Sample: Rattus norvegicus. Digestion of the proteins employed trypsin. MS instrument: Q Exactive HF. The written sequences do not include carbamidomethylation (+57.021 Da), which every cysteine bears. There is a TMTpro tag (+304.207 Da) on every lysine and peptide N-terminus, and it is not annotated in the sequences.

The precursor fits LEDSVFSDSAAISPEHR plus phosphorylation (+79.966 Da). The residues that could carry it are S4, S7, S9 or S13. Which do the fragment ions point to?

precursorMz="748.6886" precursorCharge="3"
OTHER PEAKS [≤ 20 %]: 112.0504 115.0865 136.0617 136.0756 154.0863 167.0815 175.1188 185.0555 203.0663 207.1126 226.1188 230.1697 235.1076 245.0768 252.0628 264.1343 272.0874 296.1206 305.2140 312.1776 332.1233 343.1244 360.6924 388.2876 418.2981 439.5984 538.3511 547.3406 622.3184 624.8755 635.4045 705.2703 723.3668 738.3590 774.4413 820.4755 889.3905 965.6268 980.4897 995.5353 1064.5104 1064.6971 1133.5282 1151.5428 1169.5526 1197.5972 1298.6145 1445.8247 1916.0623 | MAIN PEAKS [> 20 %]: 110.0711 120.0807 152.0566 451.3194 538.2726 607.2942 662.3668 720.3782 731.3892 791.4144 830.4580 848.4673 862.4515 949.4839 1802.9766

Answer: S13 (LEDSVFSDSAAIS(+79.97)PEHR). Supporting ion data: y5 at 705.2703 and y7 at 889.3905. Fit: S13, not S9. When tested against y5 at 705.2703, y7 at 889.3905 and b8 at 1197.5972, the placement at S13 holds and the placement at S7 does not. The assignment to S13 agrees with y5 at 705.2703, b5 at 848.4673 and b6 at 995.5353, while the assignment to S4 does not.

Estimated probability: 0.99
Peak identities:
175.12: y1
312.18: y2
538.27: y4
705.27: y5
889.39: y7
418.30: b1
547.34: b2
662.37: b3
848.47: b5
995.54: b6
1197.60: b8
607.29: y5-H3PO4
720.38: y6-H3PO4
360.69: y6-H3PO4++
791.41: y7-H3PO4
862.45: y8-H3PO4
949.48: y9-H3PO4
1064.51: y10-H3PO4
1151.54: y11-H3PO4
1298.61: y12-H3PO4
731.39: b4-H2O
830.46: b5-H2O
820.48: a5
185.06: int(DS-H2O)
203.07: int(DS)
207.11: int(FS-CO)
235.11: int(FS)
245.08: int(ED)
110.07: imm(H)
120.08: imm(F)
305.21: intact tag